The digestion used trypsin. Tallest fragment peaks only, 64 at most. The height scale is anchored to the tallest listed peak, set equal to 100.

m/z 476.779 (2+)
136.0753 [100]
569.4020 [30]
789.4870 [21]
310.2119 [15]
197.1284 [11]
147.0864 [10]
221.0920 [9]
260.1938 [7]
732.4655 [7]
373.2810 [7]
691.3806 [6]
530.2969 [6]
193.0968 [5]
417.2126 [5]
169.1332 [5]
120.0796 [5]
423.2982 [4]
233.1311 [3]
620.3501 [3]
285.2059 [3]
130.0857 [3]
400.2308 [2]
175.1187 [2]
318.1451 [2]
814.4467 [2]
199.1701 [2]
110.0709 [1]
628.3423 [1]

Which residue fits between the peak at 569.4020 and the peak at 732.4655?
With a residue mass of 163.0633, tyrosine (Y) matches the gap of 163.0635.

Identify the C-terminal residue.
K, that is, lysine.

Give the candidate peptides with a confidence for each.
YGYPVIIK
How sure: near certain
Other candidates: none

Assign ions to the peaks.
y1-NH3 (130.0857) | imm(Y) (136.0753) | PV-CO internal (169.1332) | a2 (193.0968) | PV internal (197.1284) | b2 (221.0920) | y2 (260.1938) | y5(2+) (285.2059) | PVI internal (310.2119) | GYP internal (318.1451) | y3 (373.2810) | GYPV internal (417.2126) | PVII internal (423.2982) | y5 (569.4020) | y6 (732.4655) | y7 (789.4870)

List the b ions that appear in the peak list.
b2.

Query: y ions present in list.
y2, y3, y5, y6 and y7.